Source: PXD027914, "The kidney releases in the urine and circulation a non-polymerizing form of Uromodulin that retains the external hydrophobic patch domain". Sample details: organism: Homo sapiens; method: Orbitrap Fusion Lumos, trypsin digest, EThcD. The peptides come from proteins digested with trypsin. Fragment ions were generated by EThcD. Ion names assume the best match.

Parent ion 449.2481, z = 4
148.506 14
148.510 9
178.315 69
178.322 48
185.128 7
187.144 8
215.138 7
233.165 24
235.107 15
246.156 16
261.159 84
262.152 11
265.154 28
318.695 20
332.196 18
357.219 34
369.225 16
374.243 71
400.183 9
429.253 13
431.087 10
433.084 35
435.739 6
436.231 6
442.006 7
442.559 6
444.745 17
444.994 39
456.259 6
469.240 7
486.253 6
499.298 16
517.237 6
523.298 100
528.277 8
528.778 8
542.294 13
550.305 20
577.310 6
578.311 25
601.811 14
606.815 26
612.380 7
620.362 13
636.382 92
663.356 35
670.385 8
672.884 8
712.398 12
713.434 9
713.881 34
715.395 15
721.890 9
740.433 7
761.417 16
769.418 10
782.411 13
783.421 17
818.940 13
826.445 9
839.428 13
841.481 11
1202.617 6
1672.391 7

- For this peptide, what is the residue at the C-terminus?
  R, arginine.

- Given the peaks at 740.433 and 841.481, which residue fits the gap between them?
  The gap equals 101.048 and corresponds to threonine (T), which has a residue mass of 101.048.

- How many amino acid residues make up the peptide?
  Residue count: 16.

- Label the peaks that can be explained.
  y2 +AR at 246.156 | y7^2 at 429.253 | y10^2 +GGQ at 550.305 | y13^2 +LTE at 721.890 | z6 at 740.433 | z7 +T at 841.481 | z10^2 +GGQ at 542.294 | z11^2 +E at 606.815 | z13^2 +LT at 713.881 | z14^2 +H at 782.411 | b2 +TL at 215.138 | b9^2 at 469.240 | c3 +TLH at 369.225 | c6 +LTE at 712.398 | c7 +G at 769.418 | c8 +G at 826.445 | c10^2 +QT at 528.277 | c11 +F at 1202.617 | c11^2 at 601.811 | c14^2 +LIH at 783.421 | c15^2 +A at 818.940 | a2 at 187.144 | precursor-H2O^4 at 444.745 | precursor-NH3^4 at 444.994 | FLI internal at 374.243 | c10^2 iso1 at 528.778

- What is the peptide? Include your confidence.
  TLHLTEGGQTFLIHAR
P(correct): 98%
Could also be: none

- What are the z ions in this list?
  z6, z7, z10, z11, z13 and z14.

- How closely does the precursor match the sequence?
  By calculation the m/z is 449.2469, which means an error of +2.7 ppm.

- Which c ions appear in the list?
  c3, c6, c7, c8, c10, c11, c14 and c15.